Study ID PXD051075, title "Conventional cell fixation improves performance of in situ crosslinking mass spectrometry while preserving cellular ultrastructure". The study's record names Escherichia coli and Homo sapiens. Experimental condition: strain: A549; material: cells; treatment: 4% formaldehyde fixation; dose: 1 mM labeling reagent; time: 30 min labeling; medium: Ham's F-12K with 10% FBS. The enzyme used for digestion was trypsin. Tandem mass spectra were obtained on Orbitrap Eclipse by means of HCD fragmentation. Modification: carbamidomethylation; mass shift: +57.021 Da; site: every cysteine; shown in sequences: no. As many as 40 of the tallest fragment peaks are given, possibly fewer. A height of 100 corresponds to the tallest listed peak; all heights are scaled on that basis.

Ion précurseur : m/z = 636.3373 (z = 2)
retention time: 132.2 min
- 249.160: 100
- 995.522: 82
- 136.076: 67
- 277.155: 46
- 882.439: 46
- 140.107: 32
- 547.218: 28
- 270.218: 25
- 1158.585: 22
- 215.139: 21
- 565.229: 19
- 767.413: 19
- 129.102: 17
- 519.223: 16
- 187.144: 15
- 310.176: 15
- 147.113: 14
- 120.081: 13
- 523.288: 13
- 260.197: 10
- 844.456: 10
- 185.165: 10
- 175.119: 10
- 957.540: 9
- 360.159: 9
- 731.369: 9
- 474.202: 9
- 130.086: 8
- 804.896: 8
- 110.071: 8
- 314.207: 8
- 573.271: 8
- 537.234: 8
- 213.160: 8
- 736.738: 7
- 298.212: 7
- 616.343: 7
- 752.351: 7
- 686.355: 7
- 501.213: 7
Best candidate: IYLDMLNVYK (99%)
PTMs: none
Chemical formula: C60H94N12O16S
Monoisotopic mass: 1270.6631 Da
Explained intensity: 59%
Backbone bonds with an ion: 7 of 9
Species: Homo sapiens
Peak identities: 147.11 = y1 +K; 310.18 = y2 +Y; 523.29 = y4 +NV; 767.41 = y6 +ML; 882.44 = y7 +D; 995.52 = y8 +L; 1158.59 = y9 +Y; 277.16 = b2 +IY; 129.10 = y1-H2O; 130.09 = y1-NH3; 249.16 = a2; 360.16 = int(LDM); 474.20 = int(DMLN); 136.08 = immonium Y